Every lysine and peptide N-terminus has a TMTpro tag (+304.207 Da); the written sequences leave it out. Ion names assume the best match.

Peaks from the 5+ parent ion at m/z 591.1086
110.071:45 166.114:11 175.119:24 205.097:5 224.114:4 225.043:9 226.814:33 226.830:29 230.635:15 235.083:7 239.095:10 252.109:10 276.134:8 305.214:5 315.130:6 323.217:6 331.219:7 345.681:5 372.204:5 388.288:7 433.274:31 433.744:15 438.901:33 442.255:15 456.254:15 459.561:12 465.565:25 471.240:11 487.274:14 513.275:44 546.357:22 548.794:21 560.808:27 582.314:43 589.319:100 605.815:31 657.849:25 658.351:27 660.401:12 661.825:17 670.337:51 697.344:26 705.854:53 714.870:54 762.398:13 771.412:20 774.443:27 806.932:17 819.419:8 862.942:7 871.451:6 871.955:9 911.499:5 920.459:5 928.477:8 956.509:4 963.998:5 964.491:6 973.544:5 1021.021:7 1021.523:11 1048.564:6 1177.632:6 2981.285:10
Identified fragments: 175.119 = y1 +R; 331.219 = y2 +R; 166.114 = y2²⁺; 230.635 = y3²⁺ +E; 345.681 = y5²⁺ +TE; 973.544 = y8 +ALV; 487.274 = y8²⁺; 560.808 = y9²⁺ +F; 1177.632 = y10 +G; 589.319 = y10²⁺; 657.849 = y11²⁺ +H; 438.901 = y11³⁺; 714.870 = y12²⁺ +N; 771.412 = y13²⁺ +I; 806.932 = y14²⁺ +A; 871.451 = y15²⁺ +E; 928.477 = y16²⁺ +N; 963.998 = y17²⁺ +A; 1021.021 = y18²⁺ +N; 433.274 = b1 +Q; 546.357 = b2 +I; 660.401 = b3 +N; 774.443 = b4 +N; 911.499 = b5 +H; 456.254 = b5²⁺; 513.275 = b6²⁺ +N; 548.794 = b7²⁺ +A; 605.815 = b8²⁺ +N; 670.337 = b9²⁺ +E; 705.854 = b10²⁺ +A; 762.398 = b11²⁺ +I; 819.419 = b12²⁺ +N; 442.255 = y3-H2O; 956.509 = y8-NH3; 862.942 = y15-NH3²⁺; 661.825 = b9-NH3²⁺; 697.344 = b10-NH3²⁺; 205.097 = internal-GF; 224.114 = internal-NH-CO; 252.109 = internal-NH; 276.134 = internal-GFA; 315.130 = internal-ANE; 110.071 = Imm-H; 305.214 = tag ion; 658.351 = y11²⁺ M+1; 871.955 = y15²⁺ M+1; 964.491 = y17²⁺ M+1; 1021.523 = y18²⁺ M+1
Assignment: QINNHNANEAINHGFALVTEERR - 0.99
PTMs: only the fixed ones | Chemical formula: C119[13C]7H200N40[15N]2O40 | Matched intensity: 80% | Measured neutral mass: 2950.507 Da | Order not shown by the fragments: A16-V18, T19-E20

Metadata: For digestion, trypsin was used. Run on Orbitrap Fusion Lumos.